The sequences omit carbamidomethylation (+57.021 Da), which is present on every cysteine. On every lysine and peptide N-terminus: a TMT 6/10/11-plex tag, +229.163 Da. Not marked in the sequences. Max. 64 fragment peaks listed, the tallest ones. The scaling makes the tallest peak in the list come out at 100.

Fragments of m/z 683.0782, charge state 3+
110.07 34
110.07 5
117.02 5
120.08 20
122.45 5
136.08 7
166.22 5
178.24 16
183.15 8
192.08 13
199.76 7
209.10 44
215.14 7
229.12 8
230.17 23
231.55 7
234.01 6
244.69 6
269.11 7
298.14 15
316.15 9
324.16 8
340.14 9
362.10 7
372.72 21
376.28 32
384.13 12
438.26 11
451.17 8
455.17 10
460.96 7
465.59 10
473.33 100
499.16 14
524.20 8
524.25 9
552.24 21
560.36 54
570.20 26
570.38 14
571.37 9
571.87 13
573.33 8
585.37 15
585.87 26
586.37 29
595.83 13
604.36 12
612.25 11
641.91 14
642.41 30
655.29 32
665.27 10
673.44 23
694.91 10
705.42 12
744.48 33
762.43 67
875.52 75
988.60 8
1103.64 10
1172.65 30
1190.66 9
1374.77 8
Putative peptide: QFVTGIIDSLAISPK (very strong)
Modified residues: only the fixed ones
Formula: C89[13C]8H161N19[15N]2O26
Precursor error: -0.1 ppm
Intensity explained: 48%
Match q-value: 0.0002
From protein: VWFA domain-containing protein (MATN2, A0ABI7ZMB3)
Location: 677-691
Observed mass: 2046.213 Da
Order taken from the database: Q1-V3
Fragment ions:
110.07 34 ?
110.07 5 ?
117.02 5 ?
120.08 20 imm F
122.45 5 ?
136.08 7 ?
166.22 5 ?
178.24 16 ?
183.15 8 ?
192.08 13 ?
199.76 7 ?
209.10 44 ?
215.14 7 ?
229.12 8 internal ID
230.17 23 cleaved tag
231.55 7 ?
234.01 6 ?
244.69 6 ?
269.11 7 ?
298.14 15 internal IDS-H2O
316.15 9 internal IDS
324.16 8 ?
340.14 9 ?
362.10 7 ?
372.72 21 ?
376.28 32 y1
384.13 12 ?
438.26 11 ?
451.17 8 ?
455.17 10 ?
460.96 7 ?
465.59 10 ?
473.33 100 y2
499.16 14 ?
524.20 8 ?
524.25 9 ?
552.24 21 ?
560.36 54 y3
570.20 26 ?
570.38 14 ?
571.37 9 ?
571.87 13 ?
573.33 8 ?
585.37 15 ?
585.87 26 ?
586.37 29 ?
595.83 13 ?
604.36 12 b3
612.25 11 ?
641.91 14 ?
642.41 30 ?
655.29 32 ?
665.27 10 ?
673.44 23 y4
694.91 10 ?
705.42 12 b4
744.48 33 y5
762.43 67 b5
875.52 75 b6
988.60 8 b7
1103.64 10 b8
1172.65 30 b9-H2O
1190.66 9 b9
1374.77 8 b11

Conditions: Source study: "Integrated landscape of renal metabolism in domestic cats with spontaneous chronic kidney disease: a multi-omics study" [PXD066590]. Species of origin: Felis catus. Experimental condition: material: kidney medulla. Digestion was done with trypsin. Instrument for these spectra: Orbitrap Fusion Lumos.